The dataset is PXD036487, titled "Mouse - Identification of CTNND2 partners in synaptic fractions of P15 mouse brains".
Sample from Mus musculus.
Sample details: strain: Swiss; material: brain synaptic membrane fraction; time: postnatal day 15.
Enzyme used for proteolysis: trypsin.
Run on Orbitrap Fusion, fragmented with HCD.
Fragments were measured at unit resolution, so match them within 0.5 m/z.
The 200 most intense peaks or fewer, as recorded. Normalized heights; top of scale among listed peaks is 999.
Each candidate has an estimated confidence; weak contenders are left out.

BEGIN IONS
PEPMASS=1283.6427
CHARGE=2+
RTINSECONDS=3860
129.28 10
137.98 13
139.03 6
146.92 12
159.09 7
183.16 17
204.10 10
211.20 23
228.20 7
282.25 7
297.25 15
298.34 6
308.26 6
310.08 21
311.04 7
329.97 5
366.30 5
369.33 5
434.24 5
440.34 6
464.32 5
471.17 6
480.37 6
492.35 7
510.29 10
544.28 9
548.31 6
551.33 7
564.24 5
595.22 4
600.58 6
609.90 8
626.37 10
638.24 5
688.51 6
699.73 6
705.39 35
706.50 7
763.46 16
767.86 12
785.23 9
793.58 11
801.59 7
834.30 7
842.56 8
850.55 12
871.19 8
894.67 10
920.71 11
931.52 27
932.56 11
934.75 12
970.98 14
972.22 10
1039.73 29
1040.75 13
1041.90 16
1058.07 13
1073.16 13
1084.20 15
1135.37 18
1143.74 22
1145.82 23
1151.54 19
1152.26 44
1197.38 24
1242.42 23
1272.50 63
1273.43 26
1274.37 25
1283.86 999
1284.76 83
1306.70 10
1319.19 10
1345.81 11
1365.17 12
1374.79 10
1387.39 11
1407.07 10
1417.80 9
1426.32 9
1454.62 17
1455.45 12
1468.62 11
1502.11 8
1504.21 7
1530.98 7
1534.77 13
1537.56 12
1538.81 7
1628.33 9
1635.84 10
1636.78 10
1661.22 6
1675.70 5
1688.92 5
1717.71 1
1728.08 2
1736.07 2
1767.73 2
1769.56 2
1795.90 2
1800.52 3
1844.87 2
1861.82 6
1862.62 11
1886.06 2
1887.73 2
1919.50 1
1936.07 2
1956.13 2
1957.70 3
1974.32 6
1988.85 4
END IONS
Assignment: RVSGGSGSSSSPFLDLTPEPGAAVYK (confidence 99%)
Error: -0.1 ppm | Explained intensity: 11% | Backbone bonds with an ion: 12 of 25 | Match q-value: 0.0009 | Protein: PH and SEC7 domain-containing protein 1 (Psd, Q5DTT2) | Position in protein: 734-759 | Precursor neutral mass: 2565.271 Da | Order not fixed by the main ion series: R1-G4, G5-S6, G7-L14, P20-G21, A23-V24
Interpreted peaks:
- 705.39: y7
- 931.52: y9
- 1145.82: y11
- 310.08: y2
- 1084.20: y22^2
- 1534.77: b16
- 146.92: y1
- 932.56: y9+i
- 1635.84: b17
- 1306.70: b14
- 1636.78: b17+i
- 544.28: b6
- 228.20: a2
- 706.50: y7+i
- 834.30: y8
- 551.33: y5
- 480.37: y4
- 1861.82: b19
- 440.34: b5-NH3
- 1844.87: b19-NH3